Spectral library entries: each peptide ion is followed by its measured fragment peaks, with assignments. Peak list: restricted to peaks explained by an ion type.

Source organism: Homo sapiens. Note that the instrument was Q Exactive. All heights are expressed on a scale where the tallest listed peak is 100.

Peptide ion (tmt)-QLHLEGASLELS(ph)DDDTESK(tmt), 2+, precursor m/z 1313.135
MZ=102.055 y=5 assignment=immonium E,
MZ=110.072 y=13 assignment=immonium H,
MZ=203.066 y=7 assignment=internal DD-CO,
MZ=230.170 y=100 assignment=whole tag,
MZ=231.061 y=15 assignment=internal DD,
MZ=251.150 y=10 assignment=internal LH,
MZ=330.233 y=19 assignment=a1,
MZ=346.087 y=5 assignment=internal DDD,
MZ=358.228 y=75 assignment=b1,
MZ=376.275 y=40 assignment=y1,
MZ=443.317 y=16 assignment=a2,
MZ=463.307 y=35 assignment=y2,
MZ=471.312 y=44 assignment=b2,
MZ=580.376 y=20 assignment=a3,
MZ=592.349 y=8 assignment=y3,
MZ=608.371 y=64 assignment=b3,
MZ=693.399 y=32 assignment=y4,
MZ=693.461 y=6 assignment=a4,
MZ=721.455 y=23 assignment=b4,
MZ=808.426 y=20 assignment=y5,
MZ=850.498 y=24 assignment=b5,
MZ=907.519 y=8 assignment=b6,
MZ=923.454 y=16 assignment=y6,
MZ=978.555 y=11 assignment=b7,
MZ=1038.474 y=5 assignment=y7,
MZ=1107.499 y=6 assignment=y8-H3PO4,
MZ=1160.658 y=5 assignment=b9-H2O,
MZ=1220.586 y=11 assignment=y9-H3PO4,
MZ=1264.151 y=9 assignment=precursor-H3PO4++,
MZ=1307.714 y=8 assignment=b10,
MZ=1349.620 y=5 assignment=y10-H3PO4,
MZ=1549.731 y=6 assignment=y12-H3PO4,
MZ=1677.802 y=7 assignment=y14-H3PO4
Estimated probability: 0.99

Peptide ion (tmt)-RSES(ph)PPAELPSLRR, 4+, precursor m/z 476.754
MZ=102.055 y=22 assignment=immonium E,
MZ=112.087 y=18 assignment=immonium R-NH3,
MZ=157.109 y=7 assignment=y1-H2O,
MZ=158.093 y=7 assignment=y1-NH3,
MZ=175.119 y=100 assignment=y1,
MZ=230.170 y=74 assignment=whole tag,
MZ=237.155 y=9 assignment=b2++,
MZ=266.150 y=9 assignment=internal PPA,
MZ=298.139 y=24 assignment=internal PAE,
MZ=301.677 y=25 assignment=b3++,
MZ=306.185 y=6 assignment=y5-NH3++,
MZ=314.698 y=20 assignment=y5++,
MZ=331.218 y=6 assignment=y2,
MZ=336.187 y=67 assignment=b4-H3PO4++,
MZ=371.240 y=18 assignment=y6++,
MZ=384.712 y=11 assignment=b5-H3PO4++,
MZ=395.192 y=21 assignment=internal PPAE,
MZ=411.224 y=7 assignment=internal PAEL,
MZ=454.277 y=9 assignment=internal PSLR,
MZ=456.277 y=7 assignment=b2-NH3,
MZ=468.758 y=8 assignment=b7-H3PO4++,
MZ=514.310 y=11 assignment=y4-NH3,
MZ=519.807 y=18 assignment=y9++,
MZ=531.336 y=7 assignment=y4,
MZ=533.280 y=15 assignment=b8-H3PO4++,
MZ=559.822 y=7 assignment=y10-NH3++,
MZ=568.328 y=13 assignment=y10++,
MZ=611.363 y=27 assignment=y5-NH3,
MZ=628.389 y=24 assignment=y5,
MZ=671.367 y=18 assignment=b4-H3PO4
Estimated probability: 0.98

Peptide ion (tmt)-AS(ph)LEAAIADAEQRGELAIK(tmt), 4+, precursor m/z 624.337
MZ=101.071 y=2 assignment=immonium Q,
MZ=102.055 y=11 assignment=immonium E,
MZ=157.134 y=28 assignment=internal AI-CO,
MZ=159.077 y=3 assignment=internal AD-CO,
MZ=185.129 y=11 assignment=internal AI,
MZ=187.072 y=6 assignment=internal AD,
MZ=201.087 y=3 assignment=internal EA,
MZ=230.171 y=29 assignment=whole tag,
MZ=240.099 y=2 assignment=internal EQ-H2O,
MZ=256.165 y=2 assignment=internal AAI,
MZ=258.109 y=3 assignment=internal EQ,
MZ=300.155 y=3 assignment=internal IAD,
MZ=301.207 y=6 assignment=b1,
MZ=370.230 y=12 assignment=b2-H3PO4,
MZ=376.276 y=100 assignment=y1,
MZ=483.313 y=18 assignment=b3-H3PO4,
MZ=489.360 y=36 assignment=y2,
MZ=560.398 y=25 assignment=y3,
MZ=581.290 y=3 assignment=b3,
MZ=612.355 y=14 assignment=b4-H3PO4,
MZ=672.394 y=6 assignment=y10++,
MZ=673.480 y=6 assignment=y4,
MZ=683.394 y=16 assignment=b5-H3PO4,
MZ=710.333 y=24 assignment=b4,
MZ=729.915 y=3 assignment=y11++,
MZ=754.431 y=20 assignment=b6-H3PO4,
MZ=765.431 y=4 assignment=y12++,
MZ=781.371 y=32 assignment=b5,
MZ=852.408 y=32 assignment=b6,
MZ=859.546 y=3 assignment=y6
Estimated probability: 0.99